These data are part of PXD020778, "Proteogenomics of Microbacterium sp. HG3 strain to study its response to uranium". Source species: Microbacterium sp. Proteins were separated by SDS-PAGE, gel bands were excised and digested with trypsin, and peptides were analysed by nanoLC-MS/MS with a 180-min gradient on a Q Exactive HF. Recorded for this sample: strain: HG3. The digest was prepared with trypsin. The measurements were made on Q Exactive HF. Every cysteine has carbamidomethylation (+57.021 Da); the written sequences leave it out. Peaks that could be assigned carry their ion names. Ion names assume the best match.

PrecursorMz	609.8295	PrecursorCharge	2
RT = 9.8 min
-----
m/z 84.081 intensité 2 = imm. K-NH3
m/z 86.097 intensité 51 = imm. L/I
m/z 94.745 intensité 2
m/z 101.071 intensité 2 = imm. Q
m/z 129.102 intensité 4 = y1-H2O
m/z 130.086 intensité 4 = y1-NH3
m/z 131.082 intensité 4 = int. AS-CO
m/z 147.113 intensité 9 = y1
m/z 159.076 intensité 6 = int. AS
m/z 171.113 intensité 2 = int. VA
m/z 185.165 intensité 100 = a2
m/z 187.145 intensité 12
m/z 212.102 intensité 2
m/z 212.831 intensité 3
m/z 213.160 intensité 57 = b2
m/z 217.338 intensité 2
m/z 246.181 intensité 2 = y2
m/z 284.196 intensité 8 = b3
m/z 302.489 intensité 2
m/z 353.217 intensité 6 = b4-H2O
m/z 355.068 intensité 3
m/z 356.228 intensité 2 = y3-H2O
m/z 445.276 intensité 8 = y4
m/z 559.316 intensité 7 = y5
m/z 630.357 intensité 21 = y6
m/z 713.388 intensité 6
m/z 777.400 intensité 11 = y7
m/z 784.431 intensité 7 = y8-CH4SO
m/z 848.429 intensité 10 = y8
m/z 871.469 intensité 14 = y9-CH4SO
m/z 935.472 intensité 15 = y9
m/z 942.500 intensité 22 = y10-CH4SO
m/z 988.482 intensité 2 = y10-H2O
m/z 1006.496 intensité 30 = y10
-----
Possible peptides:
  LVASAM[+15.9949]ANAQVK [very strong]
Molecular formula: C51H91N15O17S
Calculated monoisotopic mass: 1217.6438 Da
Precursor mass error: +0.5 ppm
Share of listed intensity explained: 93%
Protein match: 50S ribosomal protein L22 (rplV, A0ACD4B4S6)
Protein positions: 51-62